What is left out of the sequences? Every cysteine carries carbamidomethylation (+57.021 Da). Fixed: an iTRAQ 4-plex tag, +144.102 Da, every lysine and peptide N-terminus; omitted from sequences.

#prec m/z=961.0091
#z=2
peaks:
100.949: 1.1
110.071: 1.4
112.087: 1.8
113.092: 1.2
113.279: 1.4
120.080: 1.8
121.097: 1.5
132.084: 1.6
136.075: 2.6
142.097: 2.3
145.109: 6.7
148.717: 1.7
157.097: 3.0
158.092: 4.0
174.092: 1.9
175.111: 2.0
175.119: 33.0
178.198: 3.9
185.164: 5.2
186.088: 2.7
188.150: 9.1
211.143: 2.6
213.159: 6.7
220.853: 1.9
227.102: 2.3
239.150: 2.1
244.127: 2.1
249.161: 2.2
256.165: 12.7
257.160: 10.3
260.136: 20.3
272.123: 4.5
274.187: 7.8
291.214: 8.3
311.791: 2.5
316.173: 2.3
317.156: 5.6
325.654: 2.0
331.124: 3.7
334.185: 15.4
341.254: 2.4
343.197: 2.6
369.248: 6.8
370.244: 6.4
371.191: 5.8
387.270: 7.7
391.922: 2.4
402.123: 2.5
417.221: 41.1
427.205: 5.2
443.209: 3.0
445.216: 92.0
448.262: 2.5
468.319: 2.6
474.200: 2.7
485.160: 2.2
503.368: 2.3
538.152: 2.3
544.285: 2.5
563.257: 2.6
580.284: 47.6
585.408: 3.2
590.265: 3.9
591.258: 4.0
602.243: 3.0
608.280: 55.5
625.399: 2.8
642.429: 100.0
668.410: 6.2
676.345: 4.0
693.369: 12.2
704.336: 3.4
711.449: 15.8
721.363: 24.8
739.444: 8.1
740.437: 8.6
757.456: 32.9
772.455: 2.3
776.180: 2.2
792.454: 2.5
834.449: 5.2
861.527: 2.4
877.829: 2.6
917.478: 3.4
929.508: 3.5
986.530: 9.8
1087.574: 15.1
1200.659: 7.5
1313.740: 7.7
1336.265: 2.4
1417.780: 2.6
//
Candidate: DGQYLLTGGDN[+0.9840]GVVIVR [0.99]
Modifications: deamidation on N11
Matched intensity: 79%
Backbone bonds with an ion: 14 of 16
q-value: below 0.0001
Protein: Lipopolysaccharide-responsive and beige-like anchor protein (Lrba, Q9ESE1)
Position in protein: 2783-2799
Taxon: Mus musculus
Neutral mass: 1920.004 Da
Order taken from the database: G9-D10
Peak labels:
- 112.087: immonium R-NH3
- 136.075: immonium Y
- 145.109: intact tag
- 157.097: int(GV)
- 158.092: y1-NH3
- 175.119: y1
- 185.164: int(VI-CO)
- 186.088: int(GQ)
- 213.159: int(VI)
- 256.165: int(GVV)
- 257.160: y2-NH3
- 260.136: b1
- 272.123: int(N[+0.9840]GV)
- 274.187: y2
- 317.156: b2
- 331.124: int(TGGD)
- 369.248: int(GVVI)
- 370.244: y3-NH3
- 371.191: int(N[+0.9840]GVV)
- 387.270: y3
- 417.221: a3
- 427.205: b3-H2O
- 445.216: b3
- 544.285: y11²⁺
- 580.284: a4
- 585.408: y5
- 590.265: b4-H2O
- 591.258: b4-NH3
- 608.280: b4
- 625.399: y6-NH3
- 642.429: y6
- 693.369: a5
- 704.336: b5-NH3
- 721.363: b5
- 757.456: y7
- 834.449: b6
- 917.478: b7-H2O
- 929.508: y9
- 986.530: y10
- 1087.574: y11
- 1200.659: y12
- 1313.740: y13

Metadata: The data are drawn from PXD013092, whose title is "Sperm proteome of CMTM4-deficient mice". The sample under study is from Mus musculus. Conditions of this sample: material: sperm; itraq mix: Cmtm4 knockout and wild type. Proteolytic enzyme: trypsin. Mass spectrometer: Q Exactive.